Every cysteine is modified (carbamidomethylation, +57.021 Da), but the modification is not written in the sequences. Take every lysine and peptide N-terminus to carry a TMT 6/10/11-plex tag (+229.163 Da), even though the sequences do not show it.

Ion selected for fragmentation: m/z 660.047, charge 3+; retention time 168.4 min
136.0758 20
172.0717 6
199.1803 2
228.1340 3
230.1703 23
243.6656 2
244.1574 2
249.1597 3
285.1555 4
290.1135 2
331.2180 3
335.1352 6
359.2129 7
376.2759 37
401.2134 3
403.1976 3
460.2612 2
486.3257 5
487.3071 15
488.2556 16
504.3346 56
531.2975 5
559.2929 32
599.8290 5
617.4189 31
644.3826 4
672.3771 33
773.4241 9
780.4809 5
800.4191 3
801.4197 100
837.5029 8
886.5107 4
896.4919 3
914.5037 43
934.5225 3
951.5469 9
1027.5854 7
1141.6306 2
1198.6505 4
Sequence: EEALELINGYIQK, near certain
Modified residues: only the fixed ones | Formula: C84[13C]8H150N18[15N]2O27 | Theoretical neutral mass: 1977.1188 Da | Share of listed intensity explained: 96% | Bonds covered: 12 of 12 | Protein's organism: Homo sapiens | Stretches of unproven order: none
Peaks accounted for:
136.0758 20 imm Y
172.0717 6 internal-NG
199.1803 2 ?
228.1340 3 internal-IN
230.1703 23 whole tag
243.6656 2 ?
244.1574 2 y2-NH3 2+
249.1597 3 ?
285.1555 4 internal-ING
290.1135 2 ?
331.2180 3 a1
335.1352 6 internal-NGY
359.2129 7 b1
376.2759 37 y1
401.2134 3 ?
403.1976 3 ?
460.2612 2 a2
486.3257 5 y2-H2O
487.3071 15 y2-NH3
488.2556 16 b2
504.3346 56 y2
531.2975 5 a3
559.2929 32 b3
599.8290 5 ?
617.4189 31 y3
644.3826 4 a4
672.3771 33 b4
773.4241 9 a5
780.4809 5 y4
800.4191 3 ?
801.4197 100 b5
837.5029 8 y5
886.5107 4 a6
896.4919 3 b6-H2O
914.5037 43 b6
934.5225 3 y6-NH3
951.5469 9 y6
1027.5854 7 b7
1141.6306 2 b8
1198.6505 4 b9

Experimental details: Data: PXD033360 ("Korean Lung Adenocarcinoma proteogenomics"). The sample was taken from Homo sapiens. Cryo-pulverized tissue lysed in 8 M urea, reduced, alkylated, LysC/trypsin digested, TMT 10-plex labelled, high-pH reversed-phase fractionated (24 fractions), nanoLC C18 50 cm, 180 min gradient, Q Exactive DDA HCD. Recorded for this sample: material: lung tissue; clinical group: never-smoker lung adenocarcinoma without EGFR or ALK alteration; extract: tryptic peptides, high-pH reversed-phase fraction, global proteome; fraction: 4. Digestion protease: trypsin. The measurements used Q Exactive as the mass spectrometer and HCD for fragmentation.